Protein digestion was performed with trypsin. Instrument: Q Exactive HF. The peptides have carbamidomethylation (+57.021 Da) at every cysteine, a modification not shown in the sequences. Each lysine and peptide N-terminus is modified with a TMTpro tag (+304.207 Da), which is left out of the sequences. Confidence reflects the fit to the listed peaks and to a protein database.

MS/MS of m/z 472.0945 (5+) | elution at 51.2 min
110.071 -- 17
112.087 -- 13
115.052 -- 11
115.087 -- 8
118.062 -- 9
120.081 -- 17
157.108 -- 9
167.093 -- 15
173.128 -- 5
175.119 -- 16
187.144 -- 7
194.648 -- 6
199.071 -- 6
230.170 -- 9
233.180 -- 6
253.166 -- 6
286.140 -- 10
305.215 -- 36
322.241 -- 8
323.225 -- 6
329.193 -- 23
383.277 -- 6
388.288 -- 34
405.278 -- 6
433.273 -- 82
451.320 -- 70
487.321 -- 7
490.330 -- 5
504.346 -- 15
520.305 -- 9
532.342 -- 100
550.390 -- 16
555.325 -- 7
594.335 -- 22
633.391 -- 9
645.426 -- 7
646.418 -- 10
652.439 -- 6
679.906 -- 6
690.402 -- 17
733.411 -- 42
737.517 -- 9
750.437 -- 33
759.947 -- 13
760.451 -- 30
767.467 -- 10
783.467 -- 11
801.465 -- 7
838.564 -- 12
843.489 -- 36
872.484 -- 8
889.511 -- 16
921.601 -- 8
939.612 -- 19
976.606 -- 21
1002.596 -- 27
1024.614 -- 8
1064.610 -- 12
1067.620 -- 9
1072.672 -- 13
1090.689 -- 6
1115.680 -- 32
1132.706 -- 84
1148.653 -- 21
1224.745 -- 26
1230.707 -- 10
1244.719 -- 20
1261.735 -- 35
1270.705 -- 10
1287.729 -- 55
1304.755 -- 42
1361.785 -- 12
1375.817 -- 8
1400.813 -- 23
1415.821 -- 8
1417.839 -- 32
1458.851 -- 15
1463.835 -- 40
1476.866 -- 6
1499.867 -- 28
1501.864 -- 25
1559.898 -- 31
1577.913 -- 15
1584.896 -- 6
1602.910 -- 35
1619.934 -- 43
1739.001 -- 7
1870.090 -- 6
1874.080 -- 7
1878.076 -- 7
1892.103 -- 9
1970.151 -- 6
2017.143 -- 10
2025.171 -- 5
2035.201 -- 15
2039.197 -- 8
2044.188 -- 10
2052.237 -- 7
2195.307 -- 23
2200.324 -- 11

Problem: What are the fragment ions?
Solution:
ion	m/z
y1	175.119
y3	329.193
y7	750.437
y10	1132.706
y12	1304.755
y13	1417.839
y14^2	759.947
y15	1619.934
b1	737.517
b2	838.564
b3	939.612
b6	1224.745
y1-H2O	157.108
y7-NH3	733.411
y8-NH3	889.511
y9-NH3	1002.596
y10-NH3	1115.680
y11-NH3	1230.707
y12-NH3	1287.729
y13-NH3	1400.813
y14-NH3	1501.864
y15-NH3	1602.910
y15-H2O^2	801.465
b3-H2O	921.601
int. LGD	286.140
int. LLR	383.277
imm. R-NH3	112.087
tag ion	305.215

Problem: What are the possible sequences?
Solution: KTTLGDLLRPPARPGR
Certainty: high, 99%

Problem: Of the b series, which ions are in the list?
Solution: b1, b2, b3 and b6.

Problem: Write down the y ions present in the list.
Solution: y1, y3, y7, y10, y12, y13, y14 and y15.